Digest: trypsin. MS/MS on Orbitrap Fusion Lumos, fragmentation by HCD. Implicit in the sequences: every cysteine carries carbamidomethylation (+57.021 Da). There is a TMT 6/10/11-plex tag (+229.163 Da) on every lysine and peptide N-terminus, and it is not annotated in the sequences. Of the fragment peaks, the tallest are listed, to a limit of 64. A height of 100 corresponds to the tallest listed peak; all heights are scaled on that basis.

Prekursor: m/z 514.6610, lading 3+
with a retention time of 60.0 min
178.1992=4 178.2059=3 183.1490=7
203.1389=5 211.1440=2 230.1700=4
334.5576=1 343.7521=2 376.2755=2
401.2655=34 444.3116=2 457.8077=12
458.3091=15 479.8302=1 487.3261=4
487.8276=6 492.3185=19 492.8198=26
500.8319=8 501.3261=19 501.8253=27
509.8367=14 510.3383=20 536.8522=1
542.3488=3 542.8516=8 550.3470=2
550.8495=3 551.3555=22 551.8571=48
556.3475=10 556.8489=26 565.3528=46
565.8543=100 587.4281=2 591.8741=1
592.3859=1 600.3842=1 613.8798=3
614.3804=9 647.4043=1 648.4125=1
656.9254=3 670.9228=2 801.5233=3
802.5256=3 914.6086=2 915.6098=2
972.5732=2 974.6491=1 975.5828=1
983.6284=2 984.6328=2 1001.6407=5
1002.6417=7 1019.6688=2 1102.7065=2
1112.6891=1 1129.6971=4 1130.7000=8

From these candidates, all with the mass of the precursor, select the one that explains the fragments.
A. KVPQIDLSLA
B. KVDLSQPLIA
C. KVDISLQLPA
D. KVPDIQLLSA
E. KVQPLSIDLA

Pick B, KVDLSQPLIA. The matched b and y ions number 3 for A, 12 for B, 8 for C, 2 for D and 3 for E.

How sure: very strong
Fragment annotation: 203.1389 is y2 +IA, 587.4281 is b1 +K, 343.7521 is b2(2+) +V, 801.5233 is b3 +D, 401.2655 is b3(2+), 914.6086 is b4 +L, 457.8077 is b4(2+), 1001.6407 is b5 +S, 501.3261 is b5(2+), 1129.6971 is b6 +Q, 565.3528 is b6(2+), 613.8798 is b7(2+) +P, 983.6284 is b5-H2O, 492.3185 is b5-H2O(2+), 556.3475 is b6-H2O(2+), 230.1700 is tag ion, 802.5256 is b3 13C, 915.6098 is b4 13C